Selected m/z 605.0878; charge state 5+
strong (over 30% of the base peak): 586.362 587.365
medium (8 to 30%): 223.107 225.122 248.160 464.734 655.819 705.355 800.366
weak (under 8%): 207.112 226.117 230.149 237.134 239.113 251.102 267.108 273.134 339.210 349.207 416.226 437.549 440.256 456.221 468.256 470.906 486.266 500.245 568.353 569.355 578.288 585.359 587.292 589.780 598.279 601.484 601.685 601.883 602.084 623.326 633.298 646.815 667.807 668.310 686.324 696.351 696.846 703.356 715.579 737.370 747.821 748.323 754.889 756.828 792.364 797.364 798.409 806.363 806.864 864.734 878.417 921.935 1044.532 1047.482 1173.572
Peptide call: KNWVERN[Deamidated]SYSC[Carbamidomethyl]SVVHEGLHNHHTTK with an M+1 precursor
Confidence: 70%
Not ruled out: KN[Deamidated]WVERNSYSC[Carbamidomethyl]SVVHEGLHNHHTTK with an M+1 precursor, 20%
Ion assignments (top candidate): b2-NH3 226.117; y2-H2O 230.149; y2 248.160; y3 349.207; y11^3+ 437.549; b7-NH3^2+ 456.221; b7^2+ 464.734; y4-H2O 468.256; y4 486.266; int. VERN[Deamidated] 500.245; y10-H2O^2+ 578.288; y10^2+ 587.292; b9^2+ 589.780; parent-NH3^5+ 601.484; parent-NH3^5+ M+1 601.685; parent-NH3^5+ M+2 601.883; parent-NH3^5+ M+3 602.084; y5 623.326; b10^2+ 633.298; y11-H2O^2+ 646.815; y11^2+ 655.819; y12-H2O^2+ 696.351; y12-NH3^2+ 696.846; y12^2+ 705.355; y6 737.370; b12-H2O^2+ 747.821; b12-NH3^2+ 748.323; y13^2+ 754.889; b12^2+ 756.828; b13-H2O^2+ 797.364; y14^2+ 798.409; b13^2+ 806.363; b13^2+ M+1 806.864; y22^3+ 864.734; y15^2+ 878.417; y16^2+ 921.935; y9 1044.532; y10 1173.572

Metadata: Organism(s): Mus musculus. Recorded for this sample: genotype: wild type; treatment: anti-MCCA antibody pull-down. Protein cleavage by trypsin. Fragmentation: HCD; instrument: Q Exactive.